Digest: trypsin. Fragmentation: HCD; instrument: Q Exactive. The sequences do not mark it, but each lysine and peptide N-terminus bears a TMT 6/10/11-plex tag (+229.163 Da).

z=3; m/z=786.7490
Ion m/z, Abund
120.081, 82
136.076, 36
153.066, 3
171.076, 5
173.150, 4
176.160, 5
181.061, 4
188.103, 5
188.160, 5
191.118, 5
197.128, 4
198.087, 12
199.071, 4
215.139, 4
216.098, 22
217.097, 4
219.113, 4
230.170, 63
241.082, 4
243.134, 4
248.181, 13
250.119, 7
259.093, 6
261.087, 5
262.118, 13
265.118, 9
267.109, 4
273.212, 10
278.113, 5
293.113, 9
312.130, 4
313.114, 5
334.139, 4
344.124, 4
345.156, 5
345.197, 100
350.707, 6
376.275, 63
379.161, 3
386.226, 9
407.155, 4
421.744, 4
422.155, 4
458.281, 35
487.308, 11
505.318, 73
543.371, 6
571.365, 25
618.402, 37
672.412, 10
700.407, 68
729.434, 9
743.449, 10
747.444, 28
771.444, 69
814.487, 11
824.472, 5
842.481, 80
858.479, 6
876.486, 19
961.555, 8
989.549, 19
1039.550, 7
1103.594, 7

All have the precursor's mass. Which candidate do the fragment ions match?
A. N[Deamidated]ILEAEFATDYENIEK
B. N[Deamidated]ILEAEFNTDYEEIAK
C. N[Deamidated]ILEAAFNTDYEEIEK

C. b and y ions with a match: 8 for A, 6 for B and 14 for C.

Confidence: probable, 90%
Peak assignments: y1 = 376.275; y2 = 505.318; y3 = 618.402; y4 = 747.444; y5 = 876.486; y6 = 1039.550; b1 = 345.197; b2 = 458.281; b3 = 571.365; b4 = 700.407; b5 = 771.444; b6 = 842.481; b7 = 989.549; b8 = 1103.594; y2-H2O = 487.308; y4-H2O = 729.434; y5-H2O = 858.479; b6-H2O = 824.472; a3 = 543.371; a4 = 672.412; a5 = 743.449; a6 = 814.487; a7 = 961.555; int NT-CO = 188.103; int AF-CO = 191.118; int NT-H2O = 198.087; int LE-CO = 215.139; int NT = 216.098; int AF = 219.113; int EE-H2O = 241.082; int LE = 243.134; int EE = 259.093; int FN = 262.118; int YE-CO = 265.118; int YE = 293.113; int YEE = 422.155; F immonium = 120.081; Y immonium = 136.076; whole tag = 230.170